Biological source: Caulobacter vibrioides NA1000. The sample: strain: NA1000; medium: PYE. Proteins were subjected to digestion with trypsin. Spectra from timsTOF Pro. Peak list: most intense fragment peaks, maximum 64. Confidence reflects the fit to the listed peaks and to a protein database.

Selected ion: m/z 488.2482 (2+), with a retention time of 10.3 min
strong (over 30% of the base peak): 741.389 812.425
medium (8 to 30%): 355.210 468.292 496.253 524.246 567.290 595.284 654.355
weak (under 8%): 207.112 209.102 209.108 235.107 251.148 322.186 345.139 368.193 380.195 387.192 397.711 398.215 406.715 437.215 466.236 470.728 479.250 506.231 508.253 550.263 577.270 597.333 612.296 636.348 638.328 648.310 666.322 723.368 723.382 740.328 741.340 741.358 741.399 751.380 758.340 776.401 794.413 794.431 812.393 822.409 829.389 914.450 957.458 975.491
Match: YASGELHAK [99%]
Modified residues: none; Monoisotopic mass: 974.4821 Da; Explained intensity: 67%; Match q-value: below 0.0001; Source protein: Fructose-1,6-bisphosphate aldolase (CCNA_03360, A0A0H3CBD8); Taxon: Caulobacter vibrioides; Residues the ladder does not order: none
Assigned peaks: {"355.210": "y3", "468.292": "y4", "597.333": "y5", "654.355": "y6", "741.389": "y7", "812.425": "y8", "406.715": "y8 2+", "235.107": "b2", "758.340": "b7", "829.389": "b8", "636.348": "y6-H2O", "723.382": "y7-H2O", "794.413": "y8-H2O", "397.711": "y8-H2O 2+", "740.328": "b7-H2O", "207.112": "a2", "975.491": "precursor", "209.102": "HA internal", "251.148": "LH internal", "322.186": "LHA internal", "345.139": "ASGE internal", "380.195": "ELH internal", "437.215": "GELH internal", "398.215": "y8-H2O 2+ isotope"}